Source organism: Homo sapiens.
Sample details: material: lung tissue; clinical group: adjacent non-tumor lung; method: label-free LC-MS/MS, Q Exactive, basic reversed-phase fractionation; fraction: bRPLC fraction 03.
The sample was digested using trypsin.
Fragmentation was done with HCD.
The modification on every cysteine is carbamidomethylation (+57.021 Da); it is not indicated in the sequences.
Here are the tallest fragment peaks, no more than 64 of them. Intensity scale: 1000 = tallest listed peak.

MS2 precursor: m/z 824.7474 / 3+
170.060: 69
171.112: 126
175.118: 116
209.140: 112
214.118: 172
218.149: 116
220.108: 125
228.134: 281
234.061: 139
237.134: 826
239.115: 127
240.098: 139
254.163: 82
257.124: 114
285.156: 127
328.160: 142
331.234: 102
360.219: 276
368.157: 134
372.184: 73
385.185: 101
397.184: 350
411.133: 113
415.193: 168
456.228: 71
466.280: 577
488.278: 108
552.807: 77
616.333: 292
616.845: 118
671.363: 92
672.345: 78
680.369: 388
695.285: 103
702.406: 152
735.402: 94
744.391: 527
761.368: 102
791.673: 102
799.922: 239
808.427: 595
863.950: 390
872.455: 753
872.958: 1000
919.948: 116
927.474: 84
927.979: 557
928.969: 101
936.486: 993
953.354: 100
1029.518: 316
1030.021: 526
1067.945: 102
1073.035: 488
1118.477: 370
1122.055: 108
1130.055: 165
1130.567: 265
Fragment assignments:
175.118 → y1+ +R
466.280 → y4+ +PPP
360.219 → y6++ +PR
488.278 → y8++ +QQ
616.333 → y10++ +QQ
680.369 → y11++ +Q
744.391 → y12++ +Q
808.427 → y13++ +Q
872.455 → y14++ +Q
936.486 → y15++ +Q
1029.518 → y16++ +W
1073.035 → y17++ +S
1130.055 → y18++ +N
214.118 → b2+ +[+43.0058]-GL
328.160 → b3+ +N
415.193 → b4+ +S
254.163 → y2-H2O+
702.406 → y6-NH3+
799.922 → y13-NH3++
863.950 → y14-NH3++
927.979 → y15-NH3++
397.184 → b4-H2O+
228.134 → LN internal
257.124 → QQ internal
385.185 → QQQ internal
872.958 → y14++ isotope
1030.021 → y16++ isotope
Ranking:
#1 [+43.0058]-GLNSWQQQQQQQQQPRPPPR (99%)
Modifications: carbamylation on the N-terminus
Intensity explained: 69%
Bond coverage: 13 of 19
From protein: Tensin-1 (TNS1, Q9HBL0)
Residues: 771-790
Order taken from the database: G1-L2, P15-R16